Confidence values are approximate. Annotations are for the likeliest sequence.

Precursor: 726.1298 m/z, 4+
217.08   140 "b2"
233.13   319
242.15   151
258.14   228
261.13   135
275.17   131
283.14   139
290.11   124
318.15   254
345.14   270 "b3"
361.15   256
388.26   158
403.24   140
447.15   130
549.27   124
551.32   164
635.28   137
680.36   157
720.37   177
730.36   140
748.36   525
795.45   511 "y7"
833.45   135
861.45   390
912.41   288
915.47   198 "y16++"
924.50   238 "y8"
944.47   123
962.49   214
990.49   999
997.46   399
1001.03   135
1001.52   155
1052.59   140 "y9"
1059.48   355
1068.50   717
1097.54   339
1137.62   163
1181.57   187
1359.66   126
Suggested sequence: TDQIAIPYGITVDFDSLKEPHTATLR
Assignment confidence: toss-up
Other contenders: nothing close
Observed mass: 2900.490 Da

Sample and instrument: The sample analysed here came from Elysia crispata. Sample conditions: material: mucus; time: adult. Digestion protease: trypsin. Precursors were fragmented using HCD; instrument: Q Exactive.